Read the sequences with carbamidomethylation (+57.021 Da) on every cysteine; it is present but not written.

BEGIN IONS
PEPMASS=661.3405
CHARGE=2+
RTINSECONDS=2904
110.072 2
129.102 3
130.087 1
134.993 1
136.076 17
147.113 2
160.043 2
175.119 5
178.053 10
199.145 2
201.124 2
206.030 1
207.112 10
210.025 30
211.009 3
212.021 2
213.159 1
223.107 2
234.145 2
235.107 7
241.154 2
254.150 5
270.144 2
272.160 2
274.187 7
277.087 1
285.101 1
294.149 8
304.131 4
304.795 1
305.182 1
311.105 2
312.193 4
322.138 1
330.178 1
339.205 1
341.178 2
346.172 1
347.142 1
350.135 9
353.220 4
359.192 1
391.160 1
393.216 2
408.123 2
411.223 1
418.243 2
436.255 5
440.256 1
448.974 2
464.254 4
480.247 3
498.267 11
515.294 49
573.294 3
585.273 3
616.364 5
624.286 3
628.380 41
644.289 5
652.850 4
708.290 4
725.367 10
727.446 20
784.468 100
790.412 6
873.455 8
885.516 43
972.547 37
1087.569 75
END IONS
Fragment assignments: y1 +R = 175.119; y4 +ATA = 418.243; y5 +P = 515.294; y6 +L = 628.380; y7 +V = 727.446; y8 +G = 784.468; y9 +T = 885.516; y10 +S = 972.547; y11 +D = 1087.569; b2 +YA = 235.107; b3 +D = 350.135; y3-NH3 = 330.178; y5-NH3 = 498.267; a2 = 207.112; a3 = 322.138; VL internal = 213.159; PAT internal = 270.144; imm(Y) = 136.076
Putative peptide: YADSTGVLPATAR - 99%
Modifications: none
Formula: C57H92N16O20
Error: -0.7 ppm
Matched intensity: 70%
Bond coverage: 9 of 12
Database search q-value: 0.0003
Source protein: Uncharacterized protein (CHLRE_03g205550v5, A0A2K3DZ30)
Location: 950-962
Species: Chlamydomonas reinhardtii
Observed mass: 1320.666 Da

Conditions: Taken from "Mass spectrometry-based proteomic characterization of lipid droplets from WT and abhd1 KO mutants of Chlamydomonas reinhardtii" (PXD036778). The material is from Chlamydomonas reinhardtii. Lipid droplets were isolated from nitrogen-starved Chlamydomonas reinhardtii wild type and two abhd1 insertional knockout mutants. Label-free proteomics compares the LD protein composition between the mutants and wild type, with three replicates each. Experimental condition: material: isolated lipid droplets; treatment: nitrogen starvation; genotype: abhd1-1 knockout. Protease used: trypsin. Mass spectrometer: Q Exactive HF.